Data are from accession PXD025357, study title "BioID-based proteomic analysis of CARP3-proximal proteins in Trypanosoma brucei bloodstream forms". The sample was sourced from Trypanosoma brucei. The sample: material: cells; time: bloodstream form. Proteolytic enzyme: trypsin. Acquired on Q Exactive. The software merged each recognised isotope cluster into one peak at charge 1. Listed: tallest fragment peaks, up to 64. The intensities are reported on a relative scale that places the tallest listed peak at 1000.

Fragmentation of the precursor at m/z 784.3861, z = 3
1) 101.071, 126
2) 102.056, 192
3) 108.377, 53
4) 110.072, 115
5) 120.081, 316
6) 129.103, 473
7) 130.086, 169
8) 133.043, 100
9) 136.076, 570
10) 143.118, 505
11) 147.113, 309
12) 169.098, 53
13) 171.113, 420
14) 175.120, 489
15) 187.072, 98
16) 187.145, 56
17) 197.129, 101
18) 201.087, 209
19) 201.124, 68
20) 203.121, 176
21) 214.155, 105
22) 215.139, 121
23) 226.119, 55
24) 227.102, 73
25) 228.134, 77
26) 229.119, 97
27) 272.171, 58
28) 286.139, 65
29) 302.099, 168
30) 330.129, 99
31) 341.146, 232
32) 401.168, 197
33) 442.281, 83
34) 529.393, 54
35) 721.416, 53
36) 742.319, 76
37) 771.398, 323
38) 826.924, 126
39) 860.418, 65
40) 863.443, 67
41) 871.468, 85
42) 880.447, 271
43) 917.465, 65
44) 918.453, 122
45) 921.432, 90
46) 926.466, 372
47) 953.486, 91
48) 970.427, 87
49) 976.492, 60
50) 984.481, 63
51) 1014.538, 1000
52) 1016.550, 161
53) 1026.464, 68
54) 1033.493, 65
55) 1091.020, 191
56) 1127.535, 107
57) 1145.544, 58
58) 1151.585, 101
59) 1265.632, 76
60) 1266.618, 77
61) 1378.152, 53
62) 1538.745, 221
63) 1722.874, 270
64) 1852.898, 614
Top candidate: VADDVEALC[+57.0215]INHPQLAGFPER
Estimated confidence: 99%
PTMs: carbamidomethylation on C9 | Precursor mass error: -0.5 ppm | Share of listed intensity explained: 52% | Bond coverage: 10 of 20 | Species: Trypanosoma brucei | Order not fixed by the main ion series: V1-A2, A7-L8, C9-I10, P13-E20
Fragment matches:
- 101.071: imm Q
- 102.056: imm E
- 110.072: imm H
- 120.081: imm F
- 133.043: imm C(cam)
- 143.118: a2
- 171.113: b2
- 175.120: y1
- 187.072: int(AD)
- 201.087: int(EA)
- 201.124: int(VE-CO)
- 226.119: int(PQ)
- 227.102: int(PE)
- 228.134: int(IN)
- 229.119: int(VE)
- 286.139: b3
- 302.099: int(ADD)
- 330.129: int(DDV)
- 401.168: b4
- 917.465: y16-H2O(2+)
- 926.466: y16(2+)
- 1014.538: y9
- 1033.493: y18(2+)
- 1091.020: y19(2+)
- 1151.585: y10
- 1265.632: y11
- 1538.745: y13
- 1722.874: y15